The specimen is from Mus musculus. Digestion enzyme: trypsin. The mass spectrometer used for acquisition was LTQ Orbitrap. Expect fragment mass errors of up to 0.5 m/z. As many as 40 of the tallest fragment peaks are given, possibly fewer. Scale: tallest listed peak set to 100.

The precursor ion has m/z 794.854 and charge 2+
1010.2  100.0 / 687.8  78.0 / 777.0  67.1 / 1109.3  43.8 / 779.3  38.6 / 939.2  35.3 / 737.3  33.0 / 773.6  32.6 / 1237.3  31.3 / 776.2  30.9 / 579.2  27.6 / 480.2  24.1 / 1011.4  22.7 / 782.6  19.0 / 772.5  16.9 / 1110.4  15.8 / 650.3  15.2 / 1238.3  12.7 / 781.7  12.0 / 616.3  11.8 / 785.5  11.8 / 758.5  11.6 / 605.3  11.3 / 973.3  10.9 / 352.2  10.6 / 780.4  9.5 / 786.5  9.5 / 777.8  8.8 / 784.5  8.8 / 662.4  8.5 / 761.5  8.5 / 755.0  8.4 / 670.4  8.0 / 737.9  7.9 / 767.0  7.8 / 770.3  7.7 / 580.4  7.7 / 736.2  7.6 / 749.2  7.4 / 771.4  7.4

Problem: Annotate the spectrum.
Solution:
| m/z | ion |
|---|---|
| 616.3 | y5+ |
| 779.3 | y6+ |
| 939.2 | y7+ |
| 1010.2 | y8+ |
| 1109.3 | y9+ |
| 1237.3 | y10+ |
| 687.8 | y11++ |
| 737.3 | y12++ |
| 480.2 | b4+ |
| 579.2 | b5+ |
| 650.3 | b6+ |
| 973.3 | b8+ |
| 352.2 | b3+ or y3-NH3+ |
| 785.5 | precursor-H2O++ |
| 580.4 | b5+ isotope |
| 780.4 | y6+ isotope |
| 1011.4 | y8+ isotope |
| 1110.4 | y9+ isotope |
| 1238.3 | y10+ isotope |

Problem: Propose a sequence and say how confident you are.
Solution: DVHQVAC[Carbamidomethyl]YSC[Carbamidomethyl]TSR[Label:13C(6)]
Match confidence: very strong, 99%

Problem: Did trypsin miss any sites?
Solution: None.

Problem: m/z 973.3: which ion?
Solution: The signal at m/z 973.3 is annotated b8+: the first 8 residues (DVHQVACY), charge 1+.

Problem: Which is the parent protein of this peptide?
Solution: Kelch-like protein 22 (Klhl22, Q99JN2), residues 510 to 522.